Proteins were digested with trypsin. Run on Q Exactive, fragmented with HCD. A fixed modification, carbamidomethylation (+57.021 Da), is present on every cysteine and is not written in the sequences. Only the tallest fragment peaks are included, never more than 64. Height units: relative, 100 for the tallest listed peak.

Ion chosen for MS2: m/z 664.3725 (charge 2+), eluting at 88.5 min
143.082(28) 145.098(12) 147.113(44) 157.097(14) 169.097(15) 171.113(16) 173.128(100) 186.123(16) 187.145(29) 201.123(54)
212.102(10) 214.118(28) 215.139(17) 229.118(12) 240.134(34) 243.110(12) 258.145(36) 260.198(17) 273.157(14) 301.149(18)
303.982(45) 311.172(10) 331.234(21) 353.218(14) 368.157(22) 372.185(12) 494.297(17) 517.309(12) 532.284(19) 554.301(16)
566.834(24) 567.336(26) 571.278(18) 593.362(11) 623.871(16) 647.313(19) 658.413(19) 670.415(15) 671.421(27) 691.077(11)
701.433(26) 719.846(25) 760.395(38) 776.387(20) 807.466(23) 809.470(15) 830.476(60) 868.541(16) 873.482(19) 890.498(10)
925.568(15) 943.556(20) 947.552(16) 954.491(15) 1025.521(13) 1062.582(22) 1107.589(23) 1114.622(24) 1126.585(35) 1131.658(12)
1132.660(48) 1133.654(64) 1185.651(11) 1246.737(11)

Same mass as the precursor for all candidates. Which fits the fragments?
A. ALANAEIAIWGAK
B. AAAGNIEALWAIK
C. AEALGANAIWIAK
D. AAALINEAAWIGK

Option B.

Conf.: secure, 99%
Annotation:
b2: 143.082
y1: 147.113
a3: 186.123
b3: 214.118
internal AGN: 243.110
y2: 260.198
y3: 331.234
b5-17: 368.157
y4: 517.309
y6: 701.433
y7: 830.476
y8: 943.556
y10: 1114.622
y11: 1185.651